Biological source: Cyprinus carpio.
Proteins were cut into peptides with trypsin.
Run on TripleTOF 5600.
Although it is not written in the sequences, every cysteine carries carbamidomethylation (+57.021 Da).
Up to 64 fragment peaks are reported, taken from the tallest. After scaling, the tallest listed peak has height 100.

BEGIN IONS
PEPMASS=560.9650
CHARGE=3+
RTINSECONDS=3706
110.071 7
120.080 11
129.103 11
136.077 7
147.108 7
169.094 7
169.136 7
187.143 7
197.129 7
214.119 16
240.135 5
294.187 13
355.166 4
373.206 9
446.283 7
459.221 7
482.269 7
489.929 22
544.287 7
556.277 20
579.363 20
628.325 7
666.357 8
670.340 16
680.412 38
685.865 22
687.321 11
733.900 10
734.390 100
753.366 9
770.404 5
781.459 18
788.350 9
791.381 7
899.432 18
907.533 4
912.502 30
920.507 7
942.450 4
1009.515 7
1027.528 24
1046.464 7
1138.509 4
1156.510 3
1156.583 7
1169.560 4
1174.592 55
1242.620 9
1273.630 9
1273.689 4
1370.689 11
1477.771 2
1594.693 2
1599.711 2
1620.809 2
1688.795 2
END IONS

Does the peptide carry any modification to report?
No, none.

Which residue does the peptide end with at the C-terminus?
Lysine, K.

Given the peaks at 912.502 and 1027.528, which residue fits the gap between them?
The difference is 115.026, which corresponds to aspartate (D), residue mass 115.027.

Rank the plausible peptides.
  VNPPVFDMTTYLRK, 99%

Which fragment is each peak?
120.08 [imm. F], 129.10 [y1-H2O], 136.08 [imm. Y], 197.13 [int. PV], 214.12 [b2], 489.93 [y12^3], 556.28 [int. PPVFD], 579.36 [y4], 628.33 [y10-H2O^2], 680.41 [y5], 685.87 [y11^2], 687.32 [int. PPVFDM], 734.39 [y12^2], 781.46 [y6], 912.50 [y7], 1009.52 [y8-H2O], 1027.53 [y8], 1156.58 [y9-H2O], 1174.59 [y9]